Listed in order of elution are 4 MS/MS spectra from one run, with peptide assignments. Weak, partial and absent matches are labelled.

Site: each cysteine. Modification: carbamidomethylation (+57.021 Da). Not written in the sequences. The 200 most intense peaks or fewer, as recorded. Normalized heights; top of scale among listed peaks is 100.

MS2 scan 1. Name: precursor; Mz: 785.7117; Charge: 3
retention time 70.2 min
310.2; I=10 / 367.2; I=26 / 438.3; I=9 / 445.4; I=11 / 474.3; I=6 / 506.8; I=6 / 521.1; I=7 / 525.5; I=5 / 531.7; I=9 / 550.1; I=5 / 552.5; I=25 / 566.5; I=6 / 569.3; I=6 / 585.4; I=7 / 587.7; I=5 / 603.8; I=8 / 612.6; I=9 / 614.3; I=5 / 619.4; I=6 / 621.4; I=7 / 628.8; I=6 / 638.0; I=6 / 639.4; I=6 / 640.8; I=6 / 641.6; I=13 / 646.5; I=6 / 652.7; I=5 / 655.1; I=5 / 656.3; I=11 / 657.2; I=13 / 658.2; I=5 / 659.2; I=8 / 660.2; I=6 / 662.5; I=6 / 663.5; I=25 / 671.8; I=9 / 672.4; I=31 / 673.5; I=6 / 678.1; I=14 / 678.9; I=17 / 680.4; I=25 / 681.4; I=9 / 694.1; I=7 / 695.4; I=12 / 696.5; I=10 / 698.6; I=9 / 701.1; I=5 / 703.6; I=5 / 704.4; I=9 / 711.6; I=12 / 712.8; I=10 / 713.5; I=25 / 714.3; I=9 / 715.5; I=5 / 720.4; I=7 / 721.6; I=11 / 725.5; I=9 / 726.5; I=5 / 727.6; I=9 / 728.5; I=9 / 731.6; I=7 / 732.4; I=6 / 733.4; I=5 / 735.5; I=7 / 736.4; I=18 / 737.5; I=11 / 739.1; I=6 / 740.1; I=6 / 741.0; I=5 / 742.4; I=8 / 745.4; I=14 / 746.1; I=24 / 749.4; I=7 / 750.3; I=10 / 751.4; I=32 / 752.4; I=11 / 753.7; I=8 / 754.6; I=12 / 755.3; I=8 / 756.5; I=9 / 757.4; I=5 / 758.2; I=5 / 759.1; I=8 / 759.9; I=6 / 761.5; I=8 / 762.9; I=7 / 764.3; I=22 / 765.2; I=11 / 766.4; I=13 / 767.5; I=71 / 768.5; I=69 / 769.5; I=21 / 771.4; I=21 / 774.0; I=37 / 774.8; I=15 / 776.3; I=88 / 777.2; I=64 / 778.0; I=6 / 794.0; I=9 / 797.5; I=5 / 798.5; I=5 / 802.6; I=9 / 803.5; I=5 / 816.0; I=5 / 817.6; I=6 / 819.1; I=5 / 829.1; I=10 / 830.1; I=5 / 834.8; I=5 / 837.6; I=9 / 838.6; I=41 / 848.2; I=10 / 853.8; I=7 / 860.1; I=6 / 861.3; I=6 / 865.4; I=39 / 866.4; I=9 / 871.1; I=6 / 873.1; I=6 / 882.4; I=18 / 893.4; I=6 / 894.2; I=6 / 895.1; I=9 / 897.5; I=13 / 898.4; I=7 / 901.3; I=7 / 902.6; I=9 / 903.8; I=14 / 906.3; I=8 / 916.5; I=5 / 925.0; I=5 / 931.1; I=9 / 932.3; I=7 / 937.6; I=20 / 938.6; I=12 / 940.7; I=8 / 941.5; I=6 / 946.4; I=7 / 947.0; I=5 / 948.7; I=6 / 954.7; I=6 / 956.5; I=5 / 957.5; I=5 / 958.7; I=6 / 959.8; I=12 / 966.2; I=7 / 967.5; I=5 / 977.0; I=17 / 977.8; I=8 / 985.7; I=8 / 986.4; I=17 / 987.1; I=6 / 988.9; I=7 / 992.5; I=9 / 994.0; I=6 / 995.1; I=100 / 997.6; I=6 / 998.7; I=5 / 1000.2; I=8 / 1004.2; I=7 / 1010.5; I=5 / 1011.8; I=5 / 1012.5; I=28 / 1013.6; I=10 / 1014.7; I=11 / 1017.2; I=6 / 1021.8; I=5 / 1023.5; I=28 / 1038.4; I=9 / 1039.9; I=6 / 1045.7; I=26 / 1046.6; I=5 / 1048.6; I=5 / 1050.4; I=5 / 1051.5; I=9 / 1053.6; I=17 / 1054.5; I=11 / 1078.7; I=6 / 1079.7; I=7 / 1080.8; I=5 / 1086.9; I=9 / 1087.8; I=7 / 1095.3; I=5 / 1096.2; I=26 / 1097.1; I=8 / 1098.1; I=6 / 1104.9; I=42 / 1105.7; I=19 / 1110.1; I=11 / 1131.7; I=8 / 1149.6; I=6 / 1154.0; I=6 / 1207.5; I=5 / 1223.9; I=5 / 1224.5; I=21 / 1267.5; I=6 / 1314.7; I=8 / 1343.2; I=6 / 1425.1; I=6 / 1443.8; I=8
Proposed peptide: no peptide assigned
Measured neutral mass: 2354.113 Da

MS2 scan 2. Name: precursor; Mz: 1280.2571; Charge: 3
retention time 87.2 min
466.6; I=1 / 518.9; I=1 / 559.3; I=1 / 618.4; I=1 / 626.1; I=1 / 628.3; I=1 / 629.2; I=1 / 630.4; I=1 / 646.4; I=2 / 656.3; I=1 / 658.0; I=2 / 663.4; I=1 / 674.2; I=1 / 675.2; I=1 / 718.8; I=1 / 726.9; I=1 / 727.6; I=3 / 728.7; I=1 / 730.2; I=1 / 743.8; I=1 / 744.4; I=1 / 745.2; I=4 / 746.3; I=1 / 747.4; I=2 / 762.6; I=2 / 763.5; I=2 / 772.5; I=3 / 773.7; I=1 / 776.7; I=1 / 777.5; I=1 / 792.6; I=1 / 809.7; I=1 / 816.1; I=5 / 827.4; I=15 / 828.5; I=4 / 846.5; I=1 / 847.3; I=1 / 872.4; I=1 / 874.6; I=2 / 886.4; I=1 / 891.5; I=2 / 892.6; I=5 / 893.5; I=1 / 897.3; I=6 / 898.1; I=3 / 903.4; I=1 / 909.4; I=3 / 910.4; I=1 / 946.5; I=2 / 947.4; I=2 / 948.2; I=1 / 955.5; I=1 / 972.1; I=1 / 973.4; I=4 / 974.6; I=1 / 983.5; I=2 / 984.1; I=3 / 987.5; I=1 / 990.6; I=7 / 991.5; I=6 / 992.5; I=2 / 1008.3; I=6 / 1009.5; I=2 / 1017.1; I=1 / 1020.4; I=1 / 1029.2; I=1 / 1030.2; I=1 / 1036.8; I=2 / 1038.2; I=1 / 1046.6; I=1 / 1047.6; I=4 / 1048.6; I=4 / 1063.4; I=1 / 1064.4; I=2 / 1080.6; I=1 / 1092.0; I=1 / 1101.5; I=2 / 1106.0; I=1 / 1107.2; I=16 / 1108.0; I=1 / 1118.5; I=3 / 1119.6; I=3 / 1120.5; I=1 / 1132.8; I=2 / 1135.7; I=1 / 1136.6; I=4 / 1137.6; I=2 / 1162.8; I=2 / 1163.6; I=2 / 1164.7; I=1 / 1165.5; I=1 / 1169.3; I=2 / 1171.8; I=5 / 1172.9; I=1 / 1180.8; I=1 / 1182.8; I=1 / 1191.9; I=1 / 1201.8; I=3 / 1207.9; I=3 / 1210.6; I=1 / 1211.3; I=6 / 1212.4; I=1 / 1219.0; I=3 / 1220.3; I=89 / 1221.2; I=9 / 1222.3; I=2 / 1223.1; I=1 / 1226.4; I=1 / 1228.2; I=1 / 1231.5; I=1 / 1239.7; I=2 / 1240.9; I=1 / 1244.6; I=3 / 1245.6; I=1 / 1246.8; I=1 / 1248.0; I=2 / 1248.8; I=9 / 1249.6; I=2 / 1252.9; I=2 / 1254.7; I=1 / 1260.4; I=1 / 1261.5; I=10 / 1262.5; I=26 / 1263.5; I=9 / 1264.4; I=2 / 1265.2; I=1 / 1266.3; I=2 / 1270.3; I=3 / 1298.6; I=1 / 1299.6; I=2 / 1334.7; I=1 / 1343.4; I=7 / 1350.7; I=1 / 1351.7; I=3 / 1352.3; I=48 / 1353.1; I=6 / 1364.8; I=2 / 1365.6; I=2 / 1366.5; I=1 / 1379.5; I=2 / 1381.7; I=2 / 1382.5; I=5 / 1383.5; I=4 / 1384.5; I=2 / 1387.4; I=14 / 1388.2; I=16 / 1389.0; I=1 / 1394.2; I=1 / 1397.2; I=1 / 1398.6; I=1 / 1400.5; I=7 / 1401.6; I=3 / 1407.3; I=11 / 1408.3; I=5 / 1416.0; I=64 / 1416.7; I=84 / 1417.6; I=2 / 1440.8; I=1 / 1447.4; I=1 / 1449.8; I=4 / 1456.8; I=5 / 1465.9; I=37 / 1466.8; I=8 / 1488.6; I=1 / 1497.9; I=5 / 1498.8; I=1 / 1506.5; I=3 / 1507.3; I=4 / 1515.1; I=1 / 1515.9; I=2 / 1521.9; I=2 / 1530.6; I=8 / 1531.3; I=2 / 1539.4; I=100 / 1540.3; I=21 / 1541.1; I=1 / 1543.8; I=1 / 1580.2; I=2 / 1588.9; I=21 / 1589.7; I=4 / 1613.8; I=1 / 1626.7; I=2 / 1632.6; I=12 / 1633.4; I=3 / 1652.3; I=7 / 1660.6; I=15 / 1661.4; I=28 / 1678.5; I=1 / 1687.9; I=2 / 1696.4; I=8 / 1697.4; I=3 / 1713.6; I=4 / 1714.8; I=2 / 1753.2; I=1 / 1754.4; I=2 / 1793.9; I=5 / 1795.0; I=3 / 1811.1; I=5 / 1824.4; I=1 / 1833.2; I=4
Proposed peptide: no peptide assigned
Measured neutral mass: 3837.749 Da

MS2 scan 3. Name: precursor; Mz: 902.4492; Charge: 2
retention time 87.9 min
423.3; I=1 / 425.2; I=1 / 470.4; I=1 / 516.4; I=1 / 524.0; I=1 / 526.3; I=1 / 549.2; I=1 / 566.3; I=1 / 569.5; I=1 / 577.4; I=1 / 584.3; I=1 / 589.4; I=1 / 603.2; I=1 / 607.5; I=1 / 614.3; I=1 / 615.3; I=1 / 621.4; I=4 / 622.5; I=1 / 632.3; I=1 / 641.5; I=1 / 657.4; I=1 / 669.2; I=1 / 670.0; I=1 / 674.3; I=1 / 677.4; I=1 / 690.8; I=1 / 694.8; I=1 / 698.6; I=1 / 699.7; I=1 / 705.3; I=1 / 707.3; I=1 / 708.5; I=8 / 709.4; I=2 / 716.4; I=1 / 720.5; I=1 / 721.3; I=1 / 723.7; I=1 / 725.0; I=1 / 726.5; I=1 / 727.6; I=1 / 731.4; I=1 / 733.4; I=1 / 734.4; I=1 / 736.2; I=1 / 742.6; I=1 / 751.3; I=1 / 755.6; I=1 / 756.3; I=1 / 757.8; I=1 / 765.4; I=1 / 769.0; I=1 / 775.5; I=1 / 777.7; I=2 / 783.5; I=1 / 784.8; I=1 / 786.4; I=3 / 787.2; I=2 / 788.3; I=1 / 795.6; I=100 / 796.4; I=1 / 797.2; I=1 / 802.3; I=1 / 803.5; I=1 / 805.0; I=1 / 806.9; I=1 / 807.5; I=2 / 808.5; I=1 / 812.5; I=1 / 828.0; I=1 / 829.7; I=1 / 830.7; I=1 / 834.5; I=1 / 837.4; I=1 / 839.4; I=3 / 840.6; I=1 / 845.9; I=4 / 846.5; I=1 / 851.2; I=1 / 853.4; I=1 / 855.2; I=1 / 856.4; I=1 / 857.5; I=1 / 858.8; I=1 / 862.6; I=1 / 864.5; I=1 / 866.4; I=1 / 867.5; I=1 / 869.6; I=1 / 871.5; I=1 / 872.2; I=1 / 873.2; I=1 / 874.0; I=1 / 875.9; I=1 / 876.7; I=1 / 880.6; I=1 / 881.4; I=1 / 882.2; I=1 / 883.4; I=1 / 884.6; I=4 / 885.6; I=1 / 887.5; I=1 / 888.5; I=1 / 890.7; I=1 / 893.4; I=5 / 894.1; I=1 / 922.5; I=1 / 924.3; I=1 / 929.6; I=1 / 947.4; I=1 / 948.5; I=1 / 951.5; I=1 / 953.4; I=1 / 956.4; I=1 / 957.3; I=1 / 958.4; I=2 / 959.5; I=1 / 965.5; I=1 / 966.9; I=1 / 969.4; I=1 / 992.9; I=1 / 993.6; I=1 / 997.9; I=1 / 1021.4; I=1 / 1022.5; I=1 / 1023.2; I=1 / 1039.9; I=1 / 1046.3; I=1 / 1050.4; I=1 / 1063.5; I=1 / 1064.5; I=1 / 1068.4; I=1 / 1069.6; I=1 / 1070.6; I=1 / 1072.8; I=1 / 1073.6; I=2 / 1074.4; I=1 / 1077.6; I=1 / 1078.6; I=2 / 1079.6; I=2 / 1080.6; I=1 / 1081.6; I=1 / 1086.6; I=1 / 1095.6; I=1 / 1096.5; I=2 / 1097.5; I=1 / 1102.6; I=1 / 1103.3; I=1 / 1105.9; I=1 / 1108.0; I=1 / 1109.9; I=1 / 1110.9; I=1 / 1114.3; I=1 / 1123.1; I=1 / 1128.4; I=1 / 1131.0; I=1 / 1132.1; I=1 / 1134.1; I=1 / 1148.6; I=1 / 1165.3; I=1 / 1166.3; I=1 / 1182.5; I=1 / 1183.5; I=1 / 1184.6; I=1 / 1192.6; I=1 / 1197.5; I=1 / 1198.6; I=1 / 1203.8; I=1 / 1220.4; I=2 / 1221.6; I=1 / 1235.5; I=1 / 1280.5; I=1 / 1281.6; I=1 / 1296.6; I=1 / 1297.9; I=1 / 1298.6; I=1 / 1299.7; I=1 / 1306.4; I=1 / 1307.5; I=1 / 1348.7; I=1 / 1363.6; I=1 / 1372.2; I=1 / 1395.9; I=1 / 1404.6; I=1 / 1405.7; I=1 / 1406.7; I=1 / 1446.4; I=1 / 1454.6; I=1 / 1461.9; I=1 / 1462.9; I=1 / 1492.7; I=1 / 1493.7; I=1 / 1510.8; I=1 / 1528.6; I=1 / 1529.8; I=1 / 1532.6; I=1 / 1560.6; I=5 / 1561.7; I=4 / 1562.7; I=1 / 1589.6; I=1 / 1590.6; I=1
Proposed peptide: ITPSGQFDLMSPTFEK[+6.0201]
Estimated probability: 50%
Alternatives: NIDYDSLEFKFERK, probability 20%
Measured neutral mass: 1802.884 Da
Explained peaks under the best match: 786.4 (y14-18^2); 795.6 (y14^2); 845.9 (y15^2); 893.4 (precursor-18^2); 1220.4 (y10)

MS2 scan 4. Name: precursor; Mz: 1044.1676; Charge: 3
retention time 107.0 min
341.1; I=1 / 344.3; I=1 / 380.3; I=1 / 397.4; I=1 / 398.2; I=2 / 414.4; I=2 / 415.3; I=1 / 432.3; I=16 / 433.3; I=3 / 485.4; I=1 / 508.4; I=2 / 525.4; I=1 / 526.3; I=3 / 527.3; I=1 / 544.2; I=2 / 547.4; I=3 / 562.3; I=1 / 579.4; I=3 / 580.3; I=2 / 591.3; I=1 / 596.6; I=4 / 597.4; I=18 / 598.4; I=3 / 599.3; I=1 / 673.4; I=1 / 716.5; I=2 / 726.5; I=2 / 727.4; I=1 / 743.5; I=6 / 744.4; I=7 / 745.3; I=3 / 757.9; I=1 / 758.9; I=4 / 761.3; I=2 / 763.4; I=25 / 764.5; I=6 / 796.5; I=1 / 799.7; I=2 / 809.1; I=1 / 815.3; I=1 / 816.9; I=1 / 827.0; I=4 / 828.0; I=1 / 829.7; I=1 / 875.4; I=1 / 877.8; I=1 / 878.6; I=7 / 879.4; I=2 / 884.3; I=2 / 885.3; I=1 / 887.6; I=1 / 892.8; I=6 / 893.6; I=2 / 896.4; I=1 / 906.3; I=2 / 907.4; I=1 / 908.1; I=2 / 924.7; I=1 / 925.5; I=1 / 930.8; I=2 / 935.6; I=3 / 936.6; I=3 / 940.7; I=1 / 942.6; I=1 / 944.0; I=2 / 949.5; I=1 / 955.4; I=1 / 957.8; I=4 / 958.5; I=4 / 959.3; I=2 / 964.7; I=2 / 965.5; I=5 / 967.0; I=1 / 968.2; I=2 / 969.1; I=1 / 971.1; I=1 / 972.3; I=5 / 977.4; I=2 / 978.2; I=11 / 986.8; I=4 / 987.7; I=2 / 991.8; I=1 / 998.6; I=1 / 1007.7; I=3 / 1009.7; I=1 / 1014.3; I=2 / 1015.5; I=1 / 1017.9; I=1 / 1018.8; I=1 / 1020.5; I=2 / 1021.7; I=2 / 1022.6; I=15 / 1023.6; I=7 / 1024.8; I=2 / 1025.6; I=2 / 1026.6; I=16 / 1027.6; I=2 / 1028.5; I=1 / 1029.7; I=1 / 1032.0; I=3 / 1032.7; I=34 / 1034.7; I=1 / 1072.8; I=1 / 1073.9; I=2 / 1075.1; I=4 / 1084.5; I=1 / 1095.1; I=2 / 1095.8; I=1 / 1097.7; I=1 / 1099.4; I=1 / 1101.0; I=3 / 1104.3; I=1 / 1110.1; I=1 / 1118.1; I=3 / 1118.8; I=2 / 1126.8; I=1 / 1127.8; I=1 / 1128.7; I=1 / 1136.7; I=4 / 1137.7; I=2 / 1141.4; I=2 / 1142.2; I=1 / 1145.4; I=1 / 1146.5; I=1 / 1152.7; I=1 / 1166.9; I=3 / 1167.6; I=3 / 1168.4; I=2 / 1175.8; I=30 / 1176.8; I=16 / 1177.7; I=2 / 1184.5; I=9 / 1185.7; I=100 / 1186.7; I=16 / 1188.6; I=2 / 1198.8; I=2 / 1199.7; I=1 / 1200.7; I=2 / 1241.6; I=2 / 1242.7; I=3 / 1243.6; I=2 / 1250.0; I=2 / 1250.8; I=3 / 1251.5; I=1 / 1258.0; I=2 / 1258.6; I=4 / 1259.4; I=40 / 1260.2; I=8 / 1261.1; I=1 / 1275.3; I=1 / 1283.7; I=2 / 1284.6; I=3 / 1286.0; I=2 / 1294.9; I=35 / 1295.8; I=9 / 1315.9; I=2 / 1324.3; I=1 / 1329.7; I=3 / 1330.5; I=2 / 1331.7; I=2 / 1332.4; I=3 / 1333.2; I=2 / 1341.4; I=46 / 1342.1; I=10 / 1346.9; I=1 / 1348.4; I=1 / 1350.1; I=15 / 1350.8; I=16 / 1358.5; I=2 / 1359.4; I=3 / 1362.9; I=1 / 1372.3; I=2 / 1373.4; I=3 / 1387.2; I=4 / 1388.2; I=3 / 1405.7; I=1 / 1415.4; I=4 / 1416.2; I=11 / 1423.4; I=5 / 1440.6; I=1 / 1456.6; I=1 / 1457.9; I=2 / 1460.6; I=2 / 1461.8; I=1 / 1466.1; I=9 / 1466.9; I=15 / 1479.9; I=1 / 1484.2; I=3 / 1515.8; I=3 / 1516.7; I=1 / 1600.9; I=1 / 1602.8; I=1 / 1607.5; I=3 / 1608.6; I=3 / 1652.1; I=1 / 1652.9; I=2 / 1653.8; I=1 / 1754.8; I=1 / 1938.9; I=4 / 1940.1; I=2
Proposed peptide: FPLGSLTNEEIITMVCLSGCDYTN[+0.9840]GIPK
Estimated probability: 20%
Alternatives: FPLGSLTNEEIITMVCLSGCDYTNGIPK selected as M+1, probability 5%
Measured neutral mass: 3129.481 Da
Explained peaks under the best match: 597.4 (b6-18); 598.4 (b6-18 13C); 965.5 (y17^2); 1184.5 (b11-17); 1258.6 (y22^2); 1387.2 (y25^2)

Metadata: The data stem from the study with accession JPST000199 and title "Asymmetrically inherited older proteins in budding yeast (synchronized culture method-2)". Species of origin: Saccharomyces cerevisiae. Sample conditions: run type: fraction series; material: mother cells; time: one synchronized cell cycle from virgin G1 cells; fraction: 4. The proteins had been digested by trypsin. Source instrument: LTQ Orbitrap. Fragments were measured at unit resolution, so match them within 0.5 m/z.